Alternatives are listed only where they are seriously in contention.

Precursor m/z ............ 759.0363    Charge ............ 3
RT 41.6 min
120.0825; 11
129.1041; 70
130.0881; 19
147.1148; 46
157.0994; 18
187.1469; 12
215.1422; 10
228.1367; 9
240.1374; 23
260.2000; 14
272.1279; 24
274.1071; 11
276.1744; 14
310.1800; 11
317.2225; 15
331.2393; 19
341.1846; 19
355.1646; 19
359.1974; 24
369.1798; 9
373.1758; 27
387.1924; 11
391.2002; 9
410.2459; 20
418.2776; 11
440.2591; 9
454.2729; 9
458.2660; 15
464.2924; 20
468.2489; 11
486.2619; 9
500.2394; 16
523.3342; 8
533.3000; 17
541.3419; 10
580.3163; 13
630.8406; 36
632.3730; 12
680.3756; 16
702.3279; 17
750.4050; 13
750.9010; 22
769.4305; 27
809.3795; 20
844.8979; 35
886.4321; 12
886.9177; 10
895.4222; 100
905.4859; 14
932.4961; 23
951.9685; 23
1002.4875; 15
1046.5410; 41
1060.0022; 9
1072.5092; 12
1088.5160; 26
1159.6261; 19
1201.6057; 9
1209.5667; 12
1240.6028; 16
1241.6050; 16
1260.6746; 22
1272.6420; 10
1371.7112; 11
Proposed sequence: VGDTITAVDGHHYENSDGFIK
Estimated confidence: confident, 99%
PTMs: none
Chemical formula: C99H147N27O35
Precursor mass error: +14.0 ppm
Bond coverage: 13 of 20
Precursor neutral mass: 2274.087 Da
Order taken from the database: V8-D9, G10-H11, Y13-D17, G18-F19
Marked peaks: y16^2+ = 895.4222, a2 = 129.1041, y1 = 147.1148, y15^2+ = 844.8979, b4 = 373.1758, y20^2+ = 1088.5160, b3 = 272.1279, y17^2+ = 951.9685, y4 = 464.2924, y14^2+ = 809.3795, b4-H2O = 355.1646, y1-NH3 = 130.0881, b2 = 157.0994, y12^2+ = 702.3279, y18^2+ = 1002.4875, a5 = 458.2660, y2 = 260.2000, y10 = 1209.5667, y9 = 1072.5092, internal TI-CO = 187.1469, internal GDT = 274.1071, b5-H2O = 468.2489, imm. F = 120.0825, internal GDTI = 387.1924, internal TI = 215.1422, y19^2+ = 1060.0022, b5 = 486.2619
Likely co-fragmented peptide: ASVTLNYHVTDAVK, 2+, precursor 759.41. Ions: y3 = 317.2225, b4 = 359.1974, y5 = 533.3000, y6 = 632.3730, y7 = 769.4305, y8 = 932.4961, y9 = 1046.5410, y10 = 1159.6261, b11 = 1201.6057, y11 = 1260.6746, b12 = 1272.6420, b13 = 1371.7112

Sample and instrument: Experimental condition: material: bacterial cells; medium: meat simulation medium; time: exponential growth phase. The protease here was trypsin. Acquisition details: instrument Q Exactive HF-X, fragmentation HCD.